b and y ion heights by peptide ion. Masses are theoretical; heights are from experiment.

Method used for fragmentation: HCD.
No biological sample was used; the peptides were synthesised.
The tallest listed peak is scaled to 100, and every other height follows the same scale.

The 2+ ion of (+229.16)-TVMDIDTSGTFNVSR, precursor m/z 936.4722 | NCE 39
175.119	35	y(1)
262.151	12	y(2)
331.218	80	b(1)
361.219	6	y(3)
430.286	51	b(2)
475.262	7	y(4)
561.327	18	b(3)
622.331	7	y(5)
676.354	100	b(4)
723.378	5	y(6)
780.400	8	y(7)
789.438	19	b(5)
867.432	12	y(8)
904.465	52	b(6)
968.480	94	y(9)
1005.512	10	b(7)
1083.506	17	y(10)
1092.544	6	b(8)
1149.566	6	b(9)
1196.591	47	y(11)
1250.614	6	b(10)
1311.618	13	y(12)
1397.682	2	b(11)
1442.658	21	y(13)
1511.725	2	b(12)
1541.726	9	y(14)
1697.825	4	b(14)

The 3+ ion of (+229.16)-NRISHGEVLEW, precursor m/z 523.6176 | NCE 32
205.097	23	y(1)
334.140	1	y(2)
419.248	4	b(5)^2
447.759	3	b(6)^2
512.280	100	b(7)^2
561.815	93	b(8)^2
618.357	59	b(9)^2
682.878	66	b(10)^2
1023.553	5	b(7)
1122.622	2	b(8)

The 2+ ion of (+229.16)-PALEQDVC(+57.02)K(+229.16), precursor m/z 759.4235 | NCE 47
327.223	11	b(1)
376.276	35	y(1)
398.260	100	b(2)
511.344	30	b(3)
536.306	29	y(2)
635.375	18	y(3)
640.387	20	b(4)
750.402	6	y(4)
768.445	5	b(5)
878.460	3	y(5)
883.472	25	b(6)
1007.503	2	y(6)
1120.587	1	y(7)

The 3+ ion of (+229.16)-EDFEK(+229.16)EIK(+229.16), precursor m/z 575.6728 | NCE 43
359.213	36	b(1)
376.276	70	y(1)
474.240	100	b(2)
488.334	21	y(4)^2
489.360	42	y(2)
552.855	6	y(5)^2
554.308	9	b(5)^2
618.402	25	y(3)
618.829	26	b(6)^2
621.308	16	b(3)
626.389	32	y(6)^2
675.371	8	b(7)^2
683.903	13	y(7)^2
750.351	26	b(4)
975.660	2	y(4)
1236.651	1	b(6)

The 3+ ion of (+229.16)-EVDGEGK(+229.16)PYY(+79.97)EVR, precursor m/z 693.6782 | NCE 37
175.119	68	y(1)
274.187	85	y(2)
359.213	33	b(1)
403.230	4	y(3)
458.281	15	b(2)
573.308	100	b(3)
587.329	89	b(7)^2
630.330	9	b(4)
632.320	6	y(7)^2
660.831	41	y(8)^2
717.387	26	b(9)^2
753.863	75	y(10)^2
759.372	19	b(5)
811.377	15	y(11)^2
816.394	7	b(6)
838.902	14	b(10)^2
860.911	10	y(12)^2
903.424	42	b(11)^2
906.376	50	y(6)
952.958	18	b(12)^2

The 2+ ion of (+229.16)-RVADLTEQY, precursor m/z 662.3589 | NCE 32
182.081	23	y(1)
310.140	11	y(2)
336.206	100	b(4)^2
386.271	9	b(1)
392.748	15	b(5)^2
439.182	1	y(3)
443.271	24	b(6)^2
507.793	97	b(7)^2
556.377	6	b(3)
571.822	82	b(8)^2
671.404	66	b(4)
784.488	15	b(5)
885.536	16	b(6)
1014.578	46	b(7)
1142.637	7	b(8)

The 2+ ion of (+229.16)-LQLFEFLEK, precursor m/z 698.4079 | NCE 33
147.113	44	y(1)
276.155	46	y(2)
343.254	14	b(1)
389.239	21	y(3)
471.313	14	b(2)
536.308	20	y(4)
584.397	30	b(3)
665.350	9	y(5)
731.465	26	b(4)
812.419	5	y(6)
860.508	100	b(5)
1007.576	89	b(6)
1120.660	32	b(7)
1249.703	21	b(8)